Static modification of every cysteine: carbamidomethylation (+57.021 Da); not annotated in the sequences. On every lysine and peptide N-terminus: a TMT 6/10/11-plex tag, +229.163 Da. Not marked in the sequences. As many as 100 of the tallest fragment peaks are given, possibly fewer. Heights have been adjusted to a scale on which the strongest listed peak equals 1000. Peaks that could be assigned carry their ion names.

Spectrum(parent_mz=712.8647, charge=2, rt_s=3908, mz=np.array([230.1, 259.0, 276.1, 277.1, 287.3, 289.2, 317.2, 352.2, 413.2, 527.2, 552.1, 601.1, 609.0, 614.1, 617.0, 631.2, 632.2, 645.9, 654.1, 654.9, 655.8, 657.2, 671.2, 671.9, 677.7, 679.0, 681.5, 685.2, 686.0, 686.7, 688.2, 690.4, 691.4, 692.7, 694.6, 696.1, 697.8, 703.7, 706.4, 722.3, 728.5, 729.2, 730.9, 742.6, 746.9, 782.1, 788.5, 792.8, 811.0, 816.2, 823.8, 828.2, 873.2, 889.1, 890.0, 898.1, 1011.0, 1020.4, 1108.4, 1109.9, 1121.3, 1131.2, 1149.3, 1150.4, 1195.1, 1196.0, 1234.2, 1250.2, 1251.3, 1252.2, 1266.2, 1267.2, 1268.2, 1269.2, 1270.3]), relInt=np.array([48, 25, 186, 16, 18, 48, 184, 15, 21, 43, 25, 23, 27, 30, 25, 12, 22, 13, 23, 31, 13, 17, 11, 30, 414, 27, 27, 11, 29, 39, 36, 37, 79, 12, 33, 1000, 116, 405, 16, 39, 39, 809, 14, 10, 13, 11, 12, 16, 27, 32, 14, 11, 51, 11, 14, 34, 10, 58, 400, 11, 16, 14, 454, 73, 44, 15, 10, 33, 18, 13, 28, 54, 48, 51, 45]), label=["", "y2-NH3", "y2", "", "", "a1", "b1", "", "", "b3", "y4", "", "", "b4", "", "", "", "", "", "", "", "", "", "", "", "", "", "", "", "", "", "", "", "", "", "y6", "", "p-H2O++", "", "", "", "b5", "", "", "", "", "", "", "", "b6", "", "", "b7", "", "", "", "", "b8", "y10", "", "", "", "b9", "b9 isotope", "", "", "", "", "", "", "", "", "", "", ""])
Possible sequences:
1. SPLSDSGFETR [99%]
Modified residues: only the fixed ones | Formula: C58[13C]4H98N15[15N]O22 | Mass error: +0.2 ppm | Intensity explained: 67% | Bonds covered: 8 of 10 | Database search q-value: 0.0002 | Protein match: 480-kDa ankyrinG (Ank3, W6PPR4) | Residues: 2113-2123

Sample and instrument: Derived from Mus musculus. Protease for the digest: trypsin. The peptide ions were fragmented by CID. MS2 resolution: low (0.5 m/z tolerance).